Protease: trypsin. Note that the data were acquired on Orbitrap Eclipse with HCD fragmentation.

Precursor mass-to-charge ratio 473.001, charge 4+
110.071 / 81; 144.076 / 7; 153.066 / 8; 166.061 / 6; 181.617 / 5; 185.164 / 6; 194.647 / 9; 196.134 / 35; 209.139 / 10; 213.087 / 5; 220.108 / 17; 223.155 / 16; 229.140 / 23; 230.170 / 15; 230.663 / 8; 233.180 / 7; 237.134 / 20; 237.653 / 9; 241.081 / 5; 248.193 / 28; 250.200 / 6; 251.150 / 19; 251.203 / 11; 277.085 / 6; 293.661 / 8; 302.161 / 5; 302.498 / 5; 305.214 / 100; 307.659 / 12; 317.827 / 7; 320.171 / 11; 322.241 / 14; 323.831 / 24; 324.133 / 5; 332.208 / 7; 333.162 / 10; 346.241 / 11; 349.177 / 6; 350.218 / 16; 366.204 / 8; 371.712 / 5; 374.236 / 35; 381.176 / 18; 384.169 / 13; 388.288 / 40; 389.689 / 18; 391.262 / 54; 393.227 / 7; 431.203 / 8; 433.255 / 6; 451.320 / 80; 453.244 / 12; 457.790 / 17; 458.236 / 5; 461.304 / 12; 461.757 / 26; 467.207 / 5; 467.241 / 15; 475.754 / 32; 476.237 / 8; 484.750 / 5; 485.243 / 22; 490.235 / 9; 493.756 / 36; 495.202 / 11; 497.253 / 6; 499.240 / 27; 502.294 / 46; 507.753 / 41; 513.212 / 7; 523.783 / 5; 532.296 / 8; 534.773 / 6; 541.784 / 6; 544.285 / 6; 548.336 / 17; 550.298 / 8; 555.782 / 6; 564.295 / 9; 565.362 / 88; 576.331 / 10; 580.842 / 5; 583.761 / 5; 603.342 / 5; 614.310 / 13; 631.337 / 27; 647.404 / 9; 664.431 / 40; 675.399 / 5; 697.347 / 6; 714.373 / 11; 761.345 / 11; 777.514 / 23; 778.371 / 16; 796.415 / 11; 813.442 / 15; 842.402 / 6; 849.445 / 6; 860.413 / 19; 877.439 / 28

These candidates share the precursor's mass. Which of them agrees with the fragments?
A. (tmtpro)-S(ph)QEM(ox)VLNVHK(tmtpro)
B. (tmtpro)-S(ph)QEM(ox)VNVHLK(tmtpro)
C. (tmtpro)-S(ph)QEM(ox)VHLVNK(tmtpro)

C ((tmtpro)-S(ph)QEM(ox)VHLVNK(tmtpro)).

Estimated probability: 99%
Annotated peaks:
m/z 305.214: tag ion
m/z 565.362: y(2)
m/z 110.071: imm. H
m/z 451.320: y(1)
m/z 502.294: b(2)-H3PO4
m/z 507.753: b(6)-H3PO4^2+
m/z 664.431: y(3)
m/z 877.439: b(5)-H3PO4
m/z 631.337: b(3)-H3PO4
m/z 777.514: y(4)
m/z 457.790: y(5)^2+
m/z 548.336: y(2)-NH3
m/z 350.218: internal-VHL
m/z 778.371: b(4)-H3PO4
m/z 384.169: internal-M(ox)VH
m/z 647.404: y(3)-NH3
m/z 564.295: b(7)-H3PO4^2+
m/z 513.212: internal-EM(ox)VH
m/z 497.253: internal-M(ox)VHL
m/z 580.842: y(7)^2+